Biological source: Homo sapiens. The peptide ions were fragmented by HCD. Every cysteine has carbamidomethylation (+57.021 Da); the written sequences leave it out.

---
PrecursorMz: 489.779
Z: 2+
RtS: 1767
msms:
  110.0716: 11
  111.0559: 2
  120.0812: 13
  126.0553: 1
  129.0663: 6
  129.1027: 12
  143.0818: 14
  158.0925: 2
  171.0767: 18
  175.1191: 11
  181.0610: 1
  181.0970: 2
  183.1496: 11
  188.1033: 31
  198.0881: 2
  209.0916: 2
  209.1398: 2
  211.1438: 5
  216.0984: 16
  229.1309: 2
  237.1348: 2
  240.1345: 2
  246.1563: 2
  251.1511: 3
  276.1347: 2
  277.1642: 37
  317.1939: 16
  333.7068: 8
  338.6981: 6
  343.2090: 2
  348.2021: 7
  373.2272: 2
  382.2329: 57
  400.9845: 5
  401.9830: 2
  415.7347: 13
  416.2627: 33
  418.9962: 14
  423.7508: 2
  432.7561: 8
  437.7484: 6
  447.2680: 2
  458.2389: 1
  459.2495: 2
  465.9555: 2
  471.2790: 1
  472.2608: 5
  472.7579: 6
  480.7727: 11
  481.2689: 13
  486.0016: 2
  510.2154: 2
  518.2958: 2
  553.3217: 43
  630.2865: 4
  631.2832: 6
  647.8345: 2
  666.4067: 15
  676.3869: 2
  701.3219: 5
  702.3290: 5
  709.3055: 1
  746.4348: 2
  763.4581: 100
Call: NTPLHVAAR (confident)
Modified residues: none; Chemical formula: C42H71N15O12; Explained intensity: 74%; Bond coverage: 8 of 8; Precursor neutral mass: 977.543 Da; Order not shown by the fragments: none
Ion assignments: 763.4581 y7+; 382.2329 y7++; 553.3217 y5+; 277.1642 y5++; 416.2627 y4+; 188.1033 a2+; 216.0984 b2+; 317.1939 y3+; 666.4067 y6+; 143.0818 int. AA; 481.2689 parent-NH3++; 183.1496 int. PL-CO; 480.7727 parent-H2O++; 110.0716 imm. H; 175.1191 y1+; 432.7561 y8++; 333.7068 y6++; 348.2021 int. PLH; 211.1438 int. PL; 251.1511 int. LH; 209.1398 int. HV-CO; 237.1348 int. HV; 158.0925 y1-NH3+; 229.1309 y2-NH3+; 746.4348 y7-NH3+; 246.1563 y2+; 198.0881 b2-H2O+; 423.7508 y8-H2O++